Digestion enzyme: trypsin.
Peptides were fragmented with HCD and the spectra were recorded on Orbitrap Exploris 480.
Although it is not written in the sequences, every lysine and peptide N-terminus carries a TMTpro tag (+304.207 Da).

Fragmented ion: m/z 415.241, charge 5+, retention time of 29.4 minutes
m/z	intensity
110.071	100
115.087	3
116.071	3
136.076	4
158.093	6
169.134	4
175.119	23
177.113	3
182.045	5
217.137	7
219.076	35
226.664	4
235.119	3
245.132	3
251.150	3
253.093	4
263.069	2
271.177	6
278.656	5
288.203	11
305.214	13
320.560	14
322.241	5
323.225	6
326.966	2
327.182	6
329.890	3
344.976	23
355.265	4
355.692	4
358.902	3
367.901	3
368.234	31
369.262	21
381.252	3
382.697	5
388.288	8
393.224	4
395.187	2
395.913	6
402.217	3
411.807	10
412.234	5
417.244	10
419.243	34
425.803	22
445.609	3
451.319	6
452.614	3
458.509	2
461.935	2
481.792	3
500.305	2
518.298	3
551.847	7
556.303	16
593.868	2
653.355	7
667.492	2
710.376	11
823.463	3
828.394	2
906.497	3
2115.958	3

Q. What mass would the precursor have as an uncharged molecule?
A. 2071.169 Da, found by subtracting 1.00728 from the m/z and multiplying the difference by 5.

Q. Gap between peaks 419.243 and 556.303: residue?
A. Between the peaks lies a gap of 137.060, matching histidine (H), for which the residue mass is 137.059.

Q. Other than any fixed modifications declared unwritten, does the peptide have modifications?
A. Yes. What should be reported: oxidation on M5.

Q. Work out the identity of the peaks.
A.
ion	m/z
y1	175.119
y2	288.203
y3	419.243
y4	556.303
y4++	278.656
y5	653.355
y5++	327.182
y6	710.376
y6++	355.692
y7	823.463
y7++	412.234
b1++	369.262
b2++	425.803
b3+++	329.890
b4++	551.847
b4+++	368.234
b5+++	417.244
y1-NH3	158.093
y2-NH3	271.177
y3-NH3	402.217
y8-CH4SO	906.497
int ML-CO	217.137
int PH	235.119
int ML	245.132
int LH	251.150
int HD	253.093
int DM[+15.9949]	263.069
immonium H	110.071
intact tag	305.214

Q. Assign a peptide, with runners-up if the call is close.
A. KLHDM[+15.9949]LGPHMLR
ID confidence: firm, 99%